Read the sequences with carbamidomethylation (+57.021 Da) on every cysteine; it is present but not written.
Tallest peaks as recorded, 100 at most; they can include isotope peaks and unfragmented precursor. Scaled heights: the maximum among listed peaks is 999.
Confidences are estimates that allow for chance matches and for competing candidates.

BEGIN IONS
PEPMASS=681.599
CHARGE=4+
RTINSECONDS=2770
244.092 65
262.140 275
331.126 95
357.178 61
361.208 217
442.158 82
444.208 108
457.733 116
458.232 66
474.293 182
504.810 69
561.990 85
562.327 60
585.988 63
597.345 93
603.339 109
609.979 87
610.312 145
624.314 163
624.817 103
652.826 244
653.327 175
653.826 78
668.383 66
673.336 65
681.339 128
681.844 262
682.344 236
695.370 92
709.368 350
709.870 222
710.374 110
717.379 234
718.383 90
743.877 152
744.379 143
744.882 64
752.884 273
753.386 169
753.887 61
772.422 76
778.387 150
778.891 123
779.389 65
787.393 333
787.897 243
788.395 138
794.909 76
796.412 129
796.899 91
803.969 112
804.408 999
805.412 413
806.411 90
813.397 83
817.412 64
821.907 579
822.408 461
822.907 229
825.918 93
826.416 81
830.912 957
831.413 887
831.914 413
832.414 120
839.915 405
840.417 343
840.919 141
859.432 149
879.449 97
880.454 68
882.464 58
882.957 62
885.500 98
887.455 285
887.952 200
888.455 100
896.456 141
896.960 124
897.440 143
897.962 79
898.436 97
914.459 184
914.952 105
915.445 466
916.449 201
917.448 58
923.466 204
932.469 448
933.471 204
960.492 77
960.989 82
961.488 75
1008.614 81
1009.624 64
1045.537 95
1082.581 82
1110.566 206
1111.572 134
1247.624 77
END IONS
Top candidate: NVRVQAQENAHGLSSSLQSNELVDK - 99%
Chemical formula: C112H187N37O42
Theoretical neutral mass: 2722.3634 Da
Explained intensity: 70%
Cleavages seen: 15 of 24
Protein match: Zinc finger CCHC domain-containing protein 7 (ZCCHC7, Q8N3Z6)
Residues: 107-131
Species: Homo sapiens
Neutral mass: 2722.367 Da
Residues whose order the peaks leave open: N1-Q5, Q7-A10, D24-K25
Peaks accounted for:
262.140 y2
361.208 y3
474.293 y4
603.339 y5
717.379 y6
804.408 y7
932.469 y8
610.312 y11²⁺
597.345 b5
668.383 b6
1110.566 b10
1247.624 b11
624.314 b11²⁺
652.826 b12²⁺
709.368 b13²⁺
752.884 b14²⁺
839.915 b16²⁺
896.456 b17²⁺
960.492 b18²⁺
787.393 y7-NH3
914.459 y8-H2O
915.445 y8-NH3
457.733 y8-H2O²⁺
743.877 b14-H2O²⁺
830.912 b16-H2O²⁺
887.455 b17-H2O²⁺
244.092 int. EN
331.126 int. SNE
357.178 int. NEL
444.208 int. SNEL
458.232 y8-H2O²⁺ 13C
624.817 b11²⁺ 13C
653.327 b12²⁺ 13C
653.826 b12²⁺ 13C2
709.870 b13²⁺ 13C
710.374 b13²⁺ 13C2
718.383 y6 13C
744.379 b14-H2O²⁺ 13C
744.882 b14-H2O²⁺ 13C2
753.386 b14²⁺ 13C
753.887 b14²⁺ 13C2
788.395 y7-NH3 13C
805.412 y7 13C
806.411 y7 13C2
831.413 b16-H2O²⁺ 13C
831.914 b16-H2O²⁺ 13C2
832.414 b16-H2O²⁺ 13C3
840.417 b16²⁺ 13C
840.919 b16²⁺ 13C2
887.952 b17-H2O²⁺ 13C
888.455 b17-H2O²⁺ 13C2
896.960 b17²⁺ 13C
916.449 y8-NH3 13C
917.448 y8-NH3 13C2
933.471 y8 13C
960.989 b18²⁺ 13C
961.488 b18²⁺ 13C2
1111.572 b10 13C

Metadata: The sample derives from Homo sapiens. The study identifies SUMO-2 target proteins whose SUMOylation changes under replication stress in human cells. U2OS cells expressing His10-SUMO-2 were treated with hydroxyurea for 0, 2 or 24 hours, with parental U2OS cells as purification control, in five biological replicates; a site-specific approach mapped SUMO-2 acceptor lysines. Experimental condition: strain: U2OS; treatment: untreated; time: 0 h; extract: His10-SUMO-2 conjugate purification (denaturing). Enzyme used for proteolysis: trypsin. These are HCD spectra.